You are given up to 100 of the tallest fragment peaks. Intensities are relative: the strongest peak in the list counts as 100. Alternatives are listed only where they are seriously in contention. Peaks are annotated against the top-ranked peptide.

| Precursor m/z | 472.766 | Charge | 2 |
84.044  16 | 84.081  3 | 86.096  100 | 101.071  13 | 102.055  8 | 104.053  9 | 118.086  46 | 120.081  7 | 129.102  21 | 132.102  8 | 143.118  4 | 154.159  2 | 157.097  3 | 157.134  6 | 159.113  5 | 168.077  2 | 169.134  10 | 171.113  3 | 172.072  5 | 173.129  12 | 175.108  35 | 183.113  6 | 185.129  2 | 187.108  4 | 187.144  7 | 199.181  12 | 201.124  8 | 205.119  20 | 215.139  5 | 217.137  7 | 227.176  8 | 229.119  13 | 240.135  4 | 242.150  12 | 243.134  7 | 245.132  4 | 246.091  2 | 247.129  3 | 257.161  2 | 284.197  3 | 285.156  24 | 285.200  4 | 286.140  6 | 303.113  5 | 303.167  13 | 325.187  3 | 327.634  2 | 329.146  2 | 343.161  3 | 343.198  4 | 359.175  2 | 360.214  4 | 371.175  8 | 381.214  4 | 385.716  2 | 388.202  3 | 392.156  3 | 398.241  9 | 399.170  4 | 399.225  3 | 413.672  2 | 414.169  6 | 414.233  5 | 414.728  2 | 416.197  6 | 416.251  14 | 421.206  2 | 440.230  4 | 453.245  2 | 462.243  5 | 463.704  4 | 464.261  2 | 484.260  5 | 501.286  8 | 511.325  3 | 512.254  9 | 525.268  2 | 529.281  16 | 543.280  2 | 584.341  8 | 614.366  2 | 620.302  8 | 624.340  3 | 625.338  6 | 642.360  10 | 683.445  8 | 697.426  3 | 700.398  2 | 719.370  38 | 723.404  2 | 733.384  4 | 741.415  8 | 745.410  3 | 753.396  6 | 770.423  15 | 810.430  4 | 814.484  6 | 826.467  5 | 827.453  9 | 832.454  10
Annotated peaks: {"y1+ +V": 118.086, "y2+ +G": 175.108, "y3+ +Q": 303.167, "y4+ +I": 416.251, "y7+ +NGL": 700.398, "b2+ +LM": 245.132, "b3+ +N": 359.175, "b4+ +G": 416.197, "b5+ +L": 529.281, "b6+ +I": 642.360, "b7+ +Q": 770.423, "b8+ +G": 827.453, "y2-H2O+": 157.097, "y3-H2O+": 285.156, "y3-NH3+": 286.140, "y4-H2O+": 398.241, "y4-NH3+": 399.225, "b4-NH3+": 399.170, "b5-NH3+": 512.254, "b6-NH3+": 625.338, "b7-NH3+": 753.396, "a2+": 217.137, "a4+": 388.202, "a5+": 501.286, "a6+": 614.366, "internal GLI": 284.197, "internal MNG": 303.113, "immonium Q-NH3": 84.044, "immonium L/I": 86.096, "immonium Q": 101.071, "immonium M": 104.053}
Putative peptide: LMNGLIQGV - almost certain, 99%
PTMs: none
Calculated monoisotopic mass: 943.5161 Da
Share of listed intensity explained: 50%
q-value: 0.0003
Neutral mass: 943.517 Da

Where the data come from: The sample was taken from Homo sapiens. Sample conditions: run type: fraction series; strain: SK-N-MC expressing HLA-A*02:01; material: cells; health: Ewing sarcoma; treatment: interferon gamma; dose: 100 IU/mL; time: 24 h; extract: HLA class I peptides (bb7.2 immunoprecipitation); fraction: 4. The peptides went into the measurement without being digested by a protease. Tandem mass spectra were obtained on Orbitrap Fusion by means of HCD fragmentation.